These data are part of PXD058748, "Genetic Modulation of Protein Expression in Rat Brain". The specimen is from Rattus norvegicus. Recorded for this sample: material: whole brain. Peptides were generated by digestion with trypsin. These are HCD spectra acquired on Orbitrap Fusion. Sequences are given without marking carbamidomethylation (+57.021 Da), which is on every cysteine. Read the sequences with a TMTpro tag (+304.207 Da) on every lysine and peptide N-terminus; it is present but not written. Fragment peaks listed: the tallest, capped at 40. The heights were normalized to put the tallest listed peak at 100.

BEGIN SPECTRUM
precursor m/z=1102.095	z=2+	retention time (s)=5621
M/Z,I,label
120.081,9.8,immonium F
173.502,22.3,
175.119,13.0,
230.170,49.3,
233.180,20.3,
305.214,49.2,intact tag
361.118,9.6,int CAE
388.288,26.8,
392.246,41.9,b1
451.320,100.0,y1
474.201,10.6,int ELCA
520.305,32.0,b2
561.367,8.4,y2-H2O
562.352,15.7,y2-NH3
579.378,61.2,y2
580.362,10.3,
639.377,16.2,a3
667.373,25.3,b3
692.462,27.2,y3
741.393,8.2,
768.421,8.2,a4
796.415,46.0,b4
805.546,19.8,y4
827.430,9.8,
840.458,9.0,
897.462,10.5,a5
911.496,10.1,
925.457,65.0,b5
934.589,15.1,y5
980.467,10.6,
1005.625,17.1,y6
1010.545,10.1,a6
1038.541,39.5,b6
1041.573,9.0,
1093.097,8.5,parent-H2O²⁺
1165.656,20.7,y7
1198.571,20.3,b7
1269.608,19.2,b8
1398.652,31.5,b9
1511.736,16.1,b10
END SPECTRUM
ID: SQFEELCAELLQK (99%)
Molecular formula: C85[13C]14H161N19[15N]4O30S; Calculated mass: 2202.1852 Da; Bonds covered: 12 of 12; Source protein: Heat shock protein 105 kDa (Hsph1, Q66HA8); Order not shown by the fragments: none